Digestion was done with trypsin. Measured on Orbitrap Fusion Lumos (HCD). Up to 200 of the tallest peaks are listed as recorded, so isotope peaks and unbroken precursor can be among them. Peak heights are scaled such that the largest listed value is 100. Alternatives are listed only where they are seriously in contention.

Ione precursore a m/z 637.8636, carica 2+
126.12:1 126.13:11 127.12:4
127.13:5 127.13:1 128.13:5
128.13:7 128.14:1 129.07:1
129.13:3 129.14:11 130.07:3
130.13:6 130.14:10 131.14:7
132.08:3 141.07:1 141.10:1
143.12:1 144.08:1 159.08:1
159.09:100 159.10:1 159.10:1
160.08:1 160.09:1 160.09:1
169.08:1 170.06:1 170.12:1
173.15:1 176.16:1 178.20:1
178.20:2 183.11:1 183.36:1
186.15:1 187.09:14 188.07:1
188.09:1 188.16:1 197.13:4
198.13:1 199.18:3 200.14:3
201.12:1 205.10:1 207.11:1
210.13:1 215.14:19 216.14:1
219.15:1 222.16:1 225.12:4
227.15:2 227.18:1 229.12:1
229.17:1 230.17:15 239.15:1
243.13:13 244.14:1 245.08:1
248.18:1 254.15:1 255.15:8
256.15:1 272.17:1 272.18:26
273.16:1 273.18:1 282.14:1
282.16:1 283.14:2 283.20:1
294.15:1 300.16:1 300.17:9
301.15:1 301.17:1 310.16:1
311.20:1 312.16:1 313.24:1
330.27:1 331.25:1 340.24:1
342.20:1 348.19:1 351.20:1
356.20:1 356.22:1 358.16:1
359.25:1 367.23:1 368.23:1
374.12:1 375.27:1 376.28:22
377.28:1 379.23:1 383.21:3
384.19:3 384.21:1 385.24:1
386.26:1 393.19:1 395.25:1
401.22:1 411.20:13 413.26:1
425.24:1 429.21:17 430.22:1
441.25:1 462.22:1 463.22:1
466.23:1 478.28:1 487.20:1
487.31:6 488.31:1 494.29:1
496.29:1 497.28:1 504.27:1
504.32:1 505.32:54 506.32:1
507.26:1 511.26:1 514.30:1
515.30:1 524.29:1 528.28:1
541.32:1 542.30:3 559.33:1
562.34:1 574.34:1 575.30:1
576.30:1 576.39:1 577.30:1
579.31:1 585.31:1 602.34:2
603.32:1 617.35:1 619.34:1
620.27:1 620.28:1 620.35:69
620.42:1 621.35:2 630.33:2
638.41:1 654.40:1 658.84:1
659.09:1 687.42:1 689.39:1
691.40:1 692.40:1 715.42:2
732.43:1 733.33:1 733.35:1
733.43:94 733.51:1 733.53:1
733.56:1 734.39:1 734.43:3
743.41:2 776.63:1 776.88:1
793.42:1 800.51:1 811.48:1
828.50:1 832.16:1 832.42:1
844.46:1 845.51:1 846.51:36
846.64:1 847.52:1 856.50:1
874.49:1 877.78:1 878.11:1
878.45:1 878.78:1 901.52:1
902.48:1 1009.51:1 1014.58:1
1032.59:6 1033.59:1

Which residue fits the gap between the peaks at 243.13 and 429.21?
The residue mass of tryptophan (W) is 186.08, which matches the gap of 186.08.

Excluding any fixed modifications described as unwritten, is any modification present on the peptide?
Yes, it has a TMT 6/10/11-plex tag on K8.

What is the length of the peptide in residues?
8 amino acid residues.

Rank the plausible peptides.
{"ELWIIDEK(tmt)": "99%"}

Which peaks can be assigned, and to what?
tag reporter 126.12; tag reporter 126.13; tag reporter 127.12; tag reporter 127.13; tag reporter 127.13; tag reporter 128.13; tag reporter 128.13; tag reporter 128.14; tag reporter 129.13; tag reporter 129.14; tag reporter 130.13; tag reporter 130.14; tag reporter 131.14; immonium W 159.09; internal II-CO 199.18; internal ID-CO 201.12; a2 215.14; a2 iso1 216.14; b2-H2O 225.12; internal II 227.18; internal ID 229.12; cleaved tag 230.17; b2 243.13; b2 iso1 244.14; internal DE 245.08; internal LW-CO 272.18; internal LW-CO iso1 273.18; internal LW 300.17; internal LW iso1 301.17; internal IID 342.20; internal IDE 358.16; y1-NH3 359.25; y1 376.28; y1 iso1 377.28; a3 401.22; b3-H2O 411.20; internal LWI 413.26; b3 429.21; b3 iso1 430.22; y2-H2O 487.31; y2-H2O iso1 488.31; y2 505.32; y2 iso1 506.32; a4 514.30; a4 iso1 515.30; b4-H2O 524.29; internal WIID 528.28; b4 542.30; y3-H2O 602.34; y3-NH3 603.32; y3 620.35; y3 iso1 621.35; y4-H2O 715.42; y4 733.43; y5-H2O 828.50; y5 846.51; y5 iso1 847.52; y6-H2O 1014.58; y6 1032.59; y6 iso1 1033.59

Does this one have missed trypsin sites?
Zero.

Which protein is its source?
Electron transfer flavoprotein-ubiquinone oxidoreductase, mitochondrial (Etfdh, Q921G7), residues 276 to 283.